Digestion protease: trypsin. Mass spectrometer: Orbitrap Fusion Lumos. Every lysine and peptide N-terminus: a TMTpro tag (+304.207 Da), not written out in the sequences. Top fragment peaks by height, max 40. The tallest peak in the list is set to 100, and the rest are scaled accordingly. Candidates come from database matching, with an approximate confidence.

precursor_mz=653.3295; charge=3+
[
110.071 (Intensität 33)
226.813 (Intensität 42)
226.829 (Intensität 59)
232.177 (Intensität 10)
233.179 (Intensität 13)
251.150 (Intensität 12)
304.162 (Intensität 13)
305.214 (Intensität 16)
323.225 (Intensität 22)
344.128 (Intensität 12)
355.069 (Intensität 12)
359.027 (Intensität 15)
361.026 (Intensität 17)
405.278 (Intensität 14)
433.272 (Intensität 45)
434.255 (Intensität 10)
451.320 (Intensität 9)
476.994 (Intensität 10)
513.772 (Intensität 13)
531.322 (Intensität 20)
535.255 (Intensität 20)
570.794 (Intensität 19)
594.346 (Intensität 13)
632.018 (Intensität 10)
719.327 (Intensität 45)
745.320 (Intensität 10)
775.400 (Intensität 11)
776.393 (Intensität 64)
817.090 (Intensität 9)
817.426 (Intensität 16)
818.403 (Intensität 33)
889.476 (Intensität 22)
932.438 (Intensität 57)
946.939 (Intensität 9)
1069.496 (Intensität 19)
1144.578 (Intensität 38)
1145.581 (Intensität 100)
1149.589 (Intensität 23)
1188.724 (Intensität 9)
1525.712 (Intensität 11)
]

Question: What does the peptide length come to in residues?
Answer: Number of residues: 14.

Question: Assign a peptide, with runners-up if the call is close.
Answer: {"QPMDIHNVGTQEER": 0.99}

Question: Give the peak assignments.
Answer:
imm(H)	110.071
internal IH	251.150
y2	304.162
tag ion	305.214
internal PMD	344.128
a1	405.278
b1	433.272
b6²⁺	513.772
y9²⁺	535.255
b7²⁺	570.794
y6	719.327
b4	776.393
y7	818.403
b5	889.476
y8	932.438
y9	1069.496
y13	1525.712

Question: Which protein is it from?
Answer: Oligopeptide ABC transporter, ATP-binding protein (appF, Q6ML32), residues 120 to 133.

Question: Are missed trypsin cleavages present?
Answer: Count: 0.